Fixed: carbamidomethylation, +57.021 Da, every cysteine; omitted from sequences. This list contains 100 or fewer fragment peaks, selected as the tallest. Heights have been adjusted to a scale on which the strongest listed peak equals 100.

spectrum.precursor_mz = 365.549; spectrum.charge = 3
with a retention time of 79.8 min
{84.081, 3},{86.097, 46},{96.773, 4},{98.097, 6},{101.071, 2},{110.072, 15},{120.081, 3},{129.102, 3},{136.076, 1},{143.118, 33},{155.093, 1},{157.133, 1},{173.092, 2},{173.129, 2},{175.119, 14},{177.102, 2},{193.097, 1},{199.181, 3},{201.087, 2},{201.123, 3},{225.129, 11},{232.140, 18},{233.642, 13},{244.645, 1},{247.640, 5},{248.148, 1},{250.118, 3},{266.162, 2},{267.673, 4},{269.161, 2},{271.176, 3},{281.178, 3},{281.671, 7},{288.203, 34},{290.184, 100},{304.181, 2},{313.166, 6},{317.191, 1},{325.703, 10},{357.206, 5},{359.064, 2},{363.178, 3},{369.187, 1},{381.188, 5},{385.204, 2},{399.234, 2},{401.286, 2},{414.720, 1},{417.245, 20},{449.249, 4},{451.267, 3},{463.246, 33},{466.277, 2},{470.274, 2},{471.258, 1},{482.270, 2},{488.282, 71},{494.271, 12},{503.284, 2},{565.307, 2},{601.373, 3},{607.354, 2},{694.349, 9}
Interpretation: HKDLIAEIR (prob. 99%)
Formula: C48H83N15O14 | Calculated monoisotopic mass: 1093.6244 Da | Matched intensity: 44% | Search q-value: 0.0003 | Order not fixed by the main ion series: H1-K2
Peak annotations:
- imm K-NH3, 84.081
- imm L/I, 86.097
- imm H, 110.072
- internal AE-CO, 173.092
- y1, 175.119
- internal AE, 201.087
- y4^2+, 244.645
- b4^2+, 247.640
- b2-H2O, 248.148
- b2, 266.162
- y2-NH3, 271.176
- y2, 288.203
- b5^2+, 304.181
- b3-H2O, 363.178
- b3, 381.188
- y3-H2O, 399.234
- y3, 417.245
- a4, 466.277
- y4-H2O, 470.274
- y4-NH3, 471.258
- y4, 488.282
- b4, 494.271
- b5, 607.354

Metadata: Recorded for this sample: organism: Synechococcus; treatment: cyanophage infection. Digestion enzyme: trypsin. Fragmentation: HCD; instrument: Q Exactive.